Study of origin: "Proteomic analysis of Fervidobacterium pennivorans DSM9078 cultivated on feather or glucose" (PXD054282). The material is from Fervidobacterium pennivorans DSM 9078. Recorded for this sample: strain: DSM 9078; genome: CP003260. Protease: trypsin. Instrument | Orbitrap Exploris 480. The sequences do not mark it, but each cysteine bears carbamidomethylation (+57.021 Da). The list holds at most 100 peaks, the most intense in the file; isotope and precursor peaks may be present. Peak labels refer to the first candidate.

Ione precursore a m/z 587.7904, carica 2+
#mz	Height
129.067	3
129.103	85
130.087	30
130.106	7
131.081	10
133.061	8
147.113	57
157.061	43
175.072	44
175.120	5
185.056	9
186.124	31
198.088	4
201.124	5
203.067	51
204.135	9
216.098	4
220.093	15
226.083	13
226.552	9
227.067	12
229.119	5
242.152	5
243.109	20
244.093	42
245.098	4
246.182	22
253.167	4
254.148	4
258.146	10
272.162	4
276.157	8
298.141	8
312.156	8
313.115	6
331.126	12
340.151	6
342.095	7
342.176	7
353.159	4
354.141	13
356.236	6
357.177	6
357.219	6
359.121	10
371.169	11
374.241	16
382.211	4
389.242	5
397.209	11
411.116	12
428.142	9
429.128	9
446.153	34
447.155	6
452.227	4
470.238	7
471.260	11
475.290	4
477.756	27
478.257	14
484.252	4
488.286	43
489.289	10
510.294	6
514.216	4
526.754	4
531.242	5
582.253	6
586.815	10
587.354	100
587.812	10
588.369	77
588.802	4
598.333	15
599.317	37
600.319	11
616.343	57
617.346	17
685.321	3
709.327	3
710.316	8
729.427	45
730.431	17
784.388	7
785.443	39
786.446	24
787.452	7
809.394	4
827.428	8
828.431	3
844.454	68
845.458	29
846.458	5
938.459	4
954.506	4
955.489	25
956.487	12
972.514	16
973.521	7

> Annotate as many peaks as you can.
ion	m/z
y(1)-H2O	129.103
y(7)	844.454
y(5)	616.343
y(1)	147.113
b(2)	203.067
y(6)	729.427
a(2)	175.072
y(4)	488.286
internal DQ	244.093
y(5)-NH3	599.317
b(4)	446.153
y(1)-NH3	130.087
y(7) iso1	845.458
y(8)-H2O(2+)	477.756
y(8)-NH3	955.489
y(2)	246.182
internal QN	243.109
y(6) iso1	730.431
y(5) iso1	617.346
y(3)	374.241
y(8)	972.514
y(8)-H2O(2+) iso1	478.257
y(8)-NH3 iso1	956.487
b(3)	331.126
internal QNQ	371.169
y(5)-NH3 iso1	600.319
y(4)-NH3	471.260
internal DQD	359.121
y(4) iso1	489.289
b(4)-NH3	429.128
b(2)-H2O	185.056
b(4)-H2O	428.142
y(7)-NH3	827.428
y(1)-H2O iso1	130.106
internal QNQV	470.238
internal NQV	342.176
y(8) iso1	973.521
b(3)-H2O	313.115
b(4) iso1	447.155
internal QDI	357.177
internal DI-CO	201.124
internal IQ	242.152
internal DI	229.119
y(7) iso2	846.458
internal IQNQ	484.252
internal DQ iso1	245.098
internal DQ-CO	216.098
y(8)-H2O	954.506
y(7)-NH3 iso1	828.431

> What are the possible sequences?
1. SDQDIQNQVK (99%)